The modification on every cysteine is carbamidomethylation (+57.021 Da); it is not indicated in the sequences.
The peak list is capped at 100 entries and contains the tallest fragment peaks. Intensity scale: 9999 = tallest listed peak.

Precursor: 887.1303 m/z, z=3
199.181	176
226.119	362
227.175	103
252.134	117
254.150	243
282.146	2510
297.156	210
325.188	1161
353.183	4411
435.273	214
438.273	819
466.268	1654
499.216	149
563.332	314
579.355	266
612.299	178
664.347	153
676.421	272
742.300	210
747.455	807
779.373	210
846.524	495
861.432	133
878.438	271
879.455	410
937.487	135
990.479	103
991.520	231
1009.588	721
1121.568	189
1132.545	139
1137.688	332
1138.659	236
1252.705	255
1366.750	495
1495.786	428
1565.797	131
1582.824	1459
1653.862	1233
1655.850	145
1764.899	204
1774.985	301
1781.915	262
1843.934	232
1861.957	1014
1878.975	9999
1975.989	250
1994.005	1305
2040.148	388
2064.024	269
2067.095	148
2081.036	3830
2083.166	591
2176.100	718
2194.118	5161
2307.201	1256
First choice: [Gln->pyro-Glu]-QVAAILSDPQASENDKYVALQFLR
Match confidence: high
Chemical formula: C119H187N31O38; Precursor error: +1.4 ppm; Explained intensity: 91%; Observed mass: 2658.369 Da; Order taken from the database: Q1-A3, F22-R24
Peak annotations: int(IL-CO) at 199.181, int(PQ) at 226.119, int(IL) at 227.175, a3 at 254.150, b3 at 282.146, int(PQA) at 297.156, a4 at 325.188, b4 at 353.183, y3 at 435.273, a5 at 438.273, b5 at 466.268, y4 at 563.332, b6 at 579.355, y5 at 676.421, y6 at 747.455, y7 at 846.524, b9-NH3 at 861.432, y8 at 1009.588, y9 at 1137.688, y10 at 1252.705, y11 at 1366.750, y12 at 1495.786, y13-NH3 at 1565.797, y13 at 1582.824, y14 at 1653.862, y15-NH3 at 1764.899, y15 at 1781.915, y16-NH3 at 1861.957, y16 at 1878.975, y17-H2O at 1975.989, y17 at 1994.005, y18-NH3 at 2064.024, y18 at 2081.036, y19-H2O at 2176.100, y19 at 2194.118, y20 at 2307.201

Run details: Species sampled: Enterobacter cloacae. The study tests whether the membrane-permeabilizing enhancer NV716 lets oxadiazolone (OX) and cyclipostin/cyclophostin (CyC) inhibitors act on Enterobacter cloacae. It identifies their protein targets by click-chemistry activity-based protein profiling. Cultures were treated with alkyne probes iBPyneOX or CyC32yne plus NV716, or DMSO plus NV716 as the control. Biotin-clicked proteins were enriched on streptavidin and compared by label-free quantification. Experimental condition: strain: ATCC 23355; material: cell lysate; extract: streptavidin enrichment of click-labelled proteins. The protease here was trypsin. Instrument for these spectra: Q Exactive Plus. The software merged each recognised isotope cluster into one peak at charge 1.